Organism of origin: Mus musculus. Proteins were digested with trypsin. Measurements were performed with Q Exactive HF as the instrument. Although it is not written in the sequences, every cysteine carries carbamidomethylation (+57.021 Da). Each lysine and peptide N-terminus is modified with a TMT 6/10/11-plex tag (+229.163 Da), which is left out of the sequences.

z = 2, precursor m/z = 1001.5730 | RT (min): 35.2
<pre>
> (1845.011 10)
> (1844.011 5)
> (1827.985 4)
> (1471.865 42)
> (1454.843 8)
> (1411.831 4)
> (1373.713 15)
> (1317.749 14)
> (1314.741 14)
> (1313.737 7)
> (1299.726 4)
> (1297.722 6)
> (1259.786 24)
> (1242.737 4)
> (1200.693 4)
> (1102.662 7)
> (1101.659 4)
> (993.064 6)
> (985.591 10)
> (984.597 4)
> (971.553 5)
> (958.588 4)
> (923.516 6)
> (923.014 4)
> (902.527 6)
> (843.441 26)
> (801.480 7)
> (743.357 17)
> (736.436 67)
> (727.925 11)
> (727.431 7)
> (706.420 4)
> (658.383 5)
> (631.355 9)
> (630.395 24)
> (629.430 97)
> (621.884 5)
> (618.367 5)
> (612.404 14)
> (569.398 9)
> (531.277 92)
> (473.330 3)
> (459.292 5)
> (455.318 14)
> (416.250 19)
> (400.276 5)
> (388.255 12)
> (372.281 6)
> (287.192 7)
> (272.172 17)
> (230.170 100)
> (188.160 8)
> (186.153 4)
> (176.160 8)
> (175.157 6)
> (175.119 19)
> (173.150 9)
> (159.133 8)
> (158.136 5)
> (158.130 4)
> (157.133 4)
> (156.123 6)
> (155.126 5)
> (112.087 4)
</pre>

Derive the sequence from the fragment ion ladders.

With m/z 1001.5730 and charge 2+, the precursor has a neutral mass of 2001.131 Da.

From the C-terminus, the y series, with water plus one proton (19.018) as its origin:
y1 175.119: +156.101 = R
y2 272.172: +97.053 = P
y3 629.430: +357.258 = K(+229.16)
y5 801.480: +172.050 = tentatively D + G, order unknown
y6 902.527: +101.047 = T
y7 1259.786: +357.259 = K(+229.16)
y9 1471.865: +212.079 = tentatively D + P, order unknown
Interval from the last y ion to the full peptide (MH+): 530.27 = tentatively D + W, after taking off the terminal +229.16, order unknown

b series, N-terminal residue first, counted from a proton (1.007):
b1 416.250: +415.243 = W with the terminal +229.16
b2 531.277: +115.027 = D
b4 743.357: +212.080 = tentatively D + P, order unknown
b 1373.713: +630.356 = unidentified residues
From: last b ion; to: whole peptide (MH+ - H2O); difference: 610.42 = unidentified residues

Combined: WD{212.080}KT{172.050}KPR. These steps give only the mass of each gap.

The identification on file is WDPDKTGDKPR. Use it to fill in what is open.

The gap of 212.080 is PD, calculated 212.080.
The gap of 172.050 is GD, calculated 172.048.
Total: 2001.125 Da calculated, 2001.131 Da from the precursor.

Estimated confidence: very strong
Peak identities: imm. R-NH3 at 112.087, y1 at 175.119, intact tag at 230.170, y2 at 272.172, a1 at 388.255, b1 at 416.250, int KP at 455.318, b2 at 531.277, y3-NH3 at 612.404, y7-NH3++ at 621.884, y3 at 629.430, y7++ at 630.395, y4-NH3 at 727.431, y9-NH3++ at 727.925, y9++ at 736.436, b4 at 743.357, y5 at 801.480, int PDKTGD at 843.441, y6 at 902.527, precursor-NH3++ at 993.064, y7 at 1259.786, b8 at 1373.713, y9-NH3 at 1454.843, y9 at 1471.865